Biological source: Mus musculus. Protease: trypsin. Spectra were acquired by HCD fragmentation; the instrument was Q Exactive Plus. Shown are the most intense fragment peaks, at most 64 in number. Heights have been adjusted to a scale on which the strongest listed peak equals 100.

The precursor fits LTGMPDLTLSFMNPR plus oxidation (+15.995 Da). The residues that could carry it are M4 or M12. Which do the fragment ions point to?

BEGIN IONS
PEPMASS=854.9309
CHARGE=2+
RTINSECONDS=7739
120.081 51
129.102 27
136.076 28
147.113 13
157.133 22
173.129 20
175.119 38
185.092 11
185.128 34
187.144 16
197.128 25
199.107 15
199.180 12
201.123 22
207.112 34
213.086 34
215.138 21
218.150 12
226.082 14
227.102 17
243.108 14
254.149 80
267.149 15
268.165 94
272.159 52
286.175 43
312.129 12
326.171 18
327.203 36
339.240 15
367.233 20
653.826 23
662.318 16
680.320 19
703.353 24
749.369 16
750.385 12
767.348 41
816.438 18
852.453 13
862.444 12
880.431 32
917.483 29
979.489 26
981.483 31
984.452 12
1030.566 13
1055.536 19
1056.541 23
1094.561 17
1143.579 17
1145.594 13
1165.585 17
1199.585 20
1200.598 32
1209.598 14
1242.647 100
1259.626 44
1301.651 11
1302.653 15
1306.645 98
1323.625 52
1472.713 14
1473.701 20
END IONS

The modification is on M12: LTGMPDLTLSFM(ox)NPR. A modification at M12 accounts for y(6) at 767.348, y(7) at 880.431 and y(11) at 1306.645, whereas one at M4 does not.

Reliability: good
Assignments: y(11)-CH4SO (1242.647) | y(11) (1306.645) | b(3)-H2O (254.149) | b(3) (272.159) | b(12) (1323.625) | imm. F (120.081) | b(12)-CH4SO (1259.626) | y(6) (767.348) | y(1) (175.119) | y(7) (880.431) | y(8) (981.483) | y(8)-CH4SO (917.483) | b(2)-H2O (197.128) | y(6)-CH4SO (703.353) | y(11)(2+) (653.826) | b(2) (215.138) | y(5) (680.320) | y(7)-CH4SO (816.438) | int(PDL) (326.171) | y(9) (1094.561) | a(2) (187.144) | y(10) (1209.598) | y(10)-CH4SO (1145.594) | y(9)-CH4SO (1030.566)